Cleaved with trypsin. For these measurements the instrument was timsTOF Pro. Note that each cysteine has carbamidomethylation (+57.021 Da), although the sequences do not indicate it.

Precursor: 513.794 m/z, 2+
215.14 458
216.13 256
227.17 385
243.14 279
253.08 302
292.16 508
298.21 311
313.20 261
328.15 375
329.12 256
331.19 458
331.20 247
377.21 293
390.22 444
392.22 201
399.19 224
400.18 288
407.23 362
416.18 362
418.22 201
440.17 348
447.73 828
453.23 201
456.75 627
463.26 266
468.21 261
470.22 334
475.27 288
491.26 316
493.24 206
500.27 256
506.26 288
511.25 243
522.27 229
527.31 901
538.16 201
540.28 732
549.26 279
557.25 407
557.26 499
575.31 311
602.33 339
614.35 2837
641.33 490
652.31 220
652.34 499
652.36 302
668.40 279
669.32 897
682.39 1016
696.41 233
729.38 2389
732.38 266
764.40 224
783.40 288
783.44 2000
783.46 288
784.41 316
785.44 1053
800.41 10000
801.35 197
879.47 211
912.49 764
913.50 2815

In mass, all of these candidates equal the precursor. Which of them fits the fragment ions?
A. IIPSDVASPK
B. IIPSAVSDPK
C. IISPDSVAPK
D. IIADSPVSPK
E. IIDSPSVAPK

D. Matched b and y ion counts: 5 for A, 5 for B, 4 for C, 10 for D and 4 for E.

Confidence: 0.99
Labelled peaks:
227.17  b2
298.21  b3
331.20  y3
500.27  b5
527.31  y5
614.35  y6
729.38  y7
783.40  y8-NH3
783.44  b8
800.41  y8
913.50  y9